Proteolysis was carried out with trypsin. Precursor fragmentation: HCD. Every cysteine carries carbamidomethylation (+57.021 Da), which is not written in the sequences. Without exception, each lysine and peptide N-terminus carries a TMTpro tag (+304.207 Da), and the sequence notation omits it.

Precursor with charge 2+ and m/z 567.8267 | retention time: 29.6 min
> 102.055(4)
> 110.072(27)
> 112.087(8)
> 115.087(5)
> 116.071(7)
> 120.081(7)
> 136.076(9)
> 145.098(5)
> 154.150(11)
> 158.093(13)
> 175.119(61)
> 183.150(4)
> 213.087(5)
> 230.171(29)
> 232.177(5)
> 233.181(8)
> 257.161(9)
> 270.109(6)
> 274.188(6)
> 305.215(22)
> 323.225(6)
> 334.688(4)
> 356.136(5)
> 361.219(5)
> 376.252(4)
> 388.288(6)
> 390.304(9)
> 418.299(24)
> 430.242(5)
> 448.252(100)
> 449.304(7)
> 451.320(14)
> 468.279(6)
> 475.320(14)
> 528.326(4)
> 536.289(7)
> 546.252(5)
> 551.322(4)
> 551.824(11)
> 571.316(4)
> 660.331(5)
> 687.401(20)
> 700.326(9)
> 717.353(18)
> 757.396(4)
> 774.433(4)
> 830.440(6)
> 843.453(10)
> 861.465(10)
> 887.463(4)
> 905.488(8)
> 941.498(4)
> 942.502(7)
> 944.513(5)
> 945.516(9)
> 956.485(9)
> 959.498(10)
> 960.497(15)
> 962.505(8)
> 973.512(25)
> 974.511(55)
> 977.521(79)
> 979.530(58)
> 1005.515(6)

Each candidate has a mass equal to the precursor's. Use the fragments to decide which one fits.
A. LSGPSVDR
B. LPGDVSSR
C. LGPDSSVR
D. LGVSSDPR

LGPDSSVR (C). Count the b and y ions that match: 3 for A, 5 for B, 11 for C and 5 for D.

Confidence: very strong, 99%
Peak labels: y(4) at 448.25, y(1) at 175.12, b(1) at 418.30, intact tag at 305.22, b(4) at 687.40, y(7) at 717.35, b(2) at 475.32, y(1)-NH3 at 158.09, b(6) at 861.47, b(6)-H2O at 843.45, y(2)-NH3 at 257.16, a(1) at 390.30, y(7)-NH3 at 700.33, imm(R-NH3) at 112.09, internal GPD at 270.11, y(2) at 274.19, y(4)-H2O at 430.24, y(5)-NH3 at 546.25, y(6) at 660.33, y(3) at 361.22, b(5) at 774.43